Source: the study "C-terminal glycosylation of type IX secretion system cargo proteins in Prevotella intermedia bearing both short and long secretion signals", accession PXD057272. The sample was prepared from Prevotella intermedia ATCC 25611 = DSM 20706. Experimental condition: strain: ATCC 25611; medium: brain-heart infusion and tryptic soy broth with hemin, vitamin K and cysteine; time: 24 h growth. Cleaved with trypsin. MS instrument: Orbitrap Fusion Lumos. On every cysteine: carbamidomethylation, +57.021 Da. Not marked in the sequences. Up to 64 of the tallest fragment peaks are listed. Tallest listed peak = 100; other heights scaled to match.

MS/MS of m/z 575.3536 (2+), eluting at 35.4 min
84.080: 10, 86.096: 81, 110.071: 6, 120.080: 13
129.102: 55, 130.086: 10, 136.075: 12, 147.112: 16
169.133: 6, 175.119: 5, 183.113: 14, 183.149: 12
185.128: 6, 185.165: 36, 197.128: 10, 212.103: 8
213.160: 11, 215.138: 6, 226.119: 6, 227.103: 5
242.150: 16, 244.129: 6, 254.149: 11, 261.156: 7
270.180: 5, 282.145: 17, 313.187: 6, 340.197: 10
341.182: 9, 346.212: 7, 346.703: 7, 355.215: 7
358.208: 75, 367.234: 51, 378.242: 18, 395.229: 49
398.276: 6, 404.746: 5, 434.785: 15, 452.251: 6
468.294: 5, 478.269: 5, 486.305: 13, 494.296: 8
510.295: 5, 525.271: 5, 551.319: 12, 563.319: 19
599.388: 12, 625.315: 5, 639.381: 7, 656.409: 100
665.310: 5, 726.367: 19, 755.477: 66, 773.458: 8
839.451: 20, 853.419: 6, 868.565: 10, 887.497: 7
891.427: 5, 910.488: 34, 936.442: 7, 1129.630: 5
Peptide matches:
- (pyro)-QAVIVGLKPNK - 0.99
Modified residues: cyclisation to pyroglutamate on the N-terminus; Intensity explained: 71%; Bond coverage: 8 of 10; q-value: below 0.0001; Residues the ladder does not order: Q1-V3
Ion assignments: imm. K-NH3 at 84.080, imm. L/I at 86.096, y1-H2O at 129.102, y1-NH3 at 130.086, y1 at 147.112, int. VI-CO at 185.165, int. PN at 212.103, int. VI at 213.160, y2-NH3 at 244.129, a3 at 254.149, y2 at 261.156, int. IVG at 270.180, b3 at 282.145, y3-H2O at 340.197, y3-NH3 at 341.182, y3 at 358.208, a4 at 367.234, y7²⁺ at 378.242, b4 at 395.229, int. VGLK at 398.276, y8²⁺ at 434.785, y4-H2O at 468.294, y4 at 486.305, b5 at 494.296, b6 at 551.319, y5 at 599.388, y6-NH3 at 639.381, y6 at 656.409, y7 at 755.477, y8 at 868.565